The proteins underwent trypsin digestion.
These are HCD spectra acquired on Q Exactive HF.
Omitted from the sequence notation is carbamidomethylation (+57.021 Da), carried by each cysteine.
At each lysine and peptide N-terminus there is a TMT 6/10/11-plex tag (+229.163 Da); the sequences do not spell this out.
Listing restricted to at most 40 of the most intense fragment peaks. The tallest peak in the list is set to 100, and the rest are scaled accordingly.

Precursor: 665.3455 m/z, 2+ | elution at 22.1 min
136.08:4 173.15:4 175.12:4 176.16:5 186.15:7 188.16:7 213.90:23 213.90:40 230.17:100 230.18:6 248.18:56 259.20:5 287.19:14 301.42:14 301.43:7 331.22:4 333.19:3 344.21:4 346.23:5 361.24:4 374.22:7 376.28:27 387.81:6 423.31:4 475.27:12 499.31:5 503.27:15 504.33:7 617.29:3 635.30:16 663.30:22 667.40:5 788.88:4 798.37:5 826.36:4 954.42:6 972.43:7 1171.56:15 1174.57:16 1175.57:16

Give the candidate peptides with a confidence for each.
1) GSECYQK [high, 99%]

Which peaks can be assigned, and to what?
136.08: immonium Y; 230.17: whole tag; 259.20: a1; 287.19: b1; 346.23: a2; 374.22: b2; 376.28: y1; 475.27: a3; 503.27: b3; 504.33: y2; 635.30: a4; 663.30: b4; 667.40: y3; 798.37: a5; 826.36: b5; 954.42: b6

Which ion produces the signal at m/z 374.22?
m/z 374.22 represents b2, namely the first 2 residues (GS), charge 1+.